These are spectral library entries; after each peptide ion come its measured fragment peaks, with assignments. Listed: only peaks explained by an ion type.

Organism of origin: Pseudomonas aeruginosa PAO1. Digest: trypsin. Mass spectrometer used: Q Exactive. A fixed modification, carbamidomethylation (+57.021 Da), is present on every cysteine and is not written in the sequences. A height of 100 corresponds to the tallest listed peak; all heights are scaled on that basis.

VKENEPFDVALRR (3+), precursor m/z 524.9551
120.08	3	immonium F
175.12	16	y1
211.14	2	b2-17
228.17	9	b2
244.09	2	internal EN
286.14	3	internal DVA
307.71	27	y5^2
339.20	2	b3-18
357.21	3	b3
360.15	7	internal PFD
373.13	2	internal ENE
427.28	2	y3-17
478.77	2	y8-17^2
487.28	38	y8^2
491.93	32	y12^3
498.31	2	y4-17
542.80	2	y9-18^2
551.81	7	y9^2
600.30	6	b5
608.83	39	y10^2
614.41	8	y5
664.34	31	y11-18^2
673.35	100	y11^2
712.41	2	y6-17
737.39	15	y12^2
956.53	3	y8-17
Assignment confidence: very strong, 99%

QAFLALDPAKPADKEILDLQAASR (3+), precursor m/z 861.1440
182.09	8	b2-18
200.10	17	b2
297.19	26	internal PAK
330.14	9	b3-17
332.20	9	internal AFL
347.17	36	b3
443.23	20	b4-17
514.27	23	b5-17
531.29	7	b5
532.28	18	y5
645.36	27	y6
741.39	21	b7-18
760.40	45	y7
763.91	24	y14^2
855.13	17	precursor-18^3
873.48	33	y8
912.00	100	y17^2
986.55	31	y9
1026.06	17	y19^2
1026.56	30	y19^2 13C
1061.58	49	y20^2
1115.61	32	y10
1118.12	25	y21^2
1191.65	22	y22^2
1243.70	20	y11
1526.82	71	y14
Assignment confidence: strong, 90%

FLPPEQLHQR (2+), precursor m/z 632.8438
110.07	3	immonium H
120.08	13	immonium F
175.12	9	y1
233.16	12	a2
261.16	4	b2
454.24	22	y7^2
502.77	100	y8^2
681.38	3	y5
810.41	2	y6
907.47	16	y7
1004.52	20	y8
Assignment confidence: very strong, 99%

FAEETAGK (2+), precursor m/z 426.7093
74.06	5	immonium T
84.04	4	immonium E-18
84.08	18	immonium K-17
102.06	2	immonium E
120.08	100	immonium F
129.10	40	y1-18
130.09	3	y1-17
147.11	5	y1
186.12	6	y2-18
191.12	32	a2
201.09	3	internal AE
204.13	9	y2
219.11	15	b2
259.09	1	internal EE
275.17	7	y3
376.22	8	y4
417.71	3	precursor-18^2
487.25	2	y5-18
505.26	5	y5
616.30	3	y6-18
634.31	15	y6
705.34	8	y7
Assignment confidence: very strong, 99%

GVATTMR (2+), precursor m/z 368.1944
72.08	20	immonium V
129.10	100	a2
145.10	3	internal AT-28
157.10	31	b2
173.09	3	internal AT
175.12	7	y1
228.13	3	b3
281.14	4	y5-18^2
289.13	3	y2-17
306.16	3	y2
330.68	1	y6-18^2
359.19	2	precursor-18^2
390.18	1	y3-17
407.21	9	y3
508.26	12	y4
561.28	6	y5-18
579.29	37	y5
Assignment confidence: very strong, 99%

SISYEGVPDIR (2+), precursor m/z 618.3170
86.10	32	immonium L/I
102.06	3	immonium E
136.08	20	immonium Y
173.13	100	a2
175.12	21	y1
201.12	43	b2
223.11	28	internal SY-28
251.10	17	internal SY
270.15	10	b3-18
288.16	14	b3
288.20	74	y2
350.14	3	internal YEG
380.15	3	internal SYE
433.21	3	b4-18
483.26	3	y4-17
500.28	30	y4
599.35	3	y5
656.37	50	y6
785.41	41	y7
948.48	22	y8
1035.51	52	y9
Assignment confidence: very strong, 99%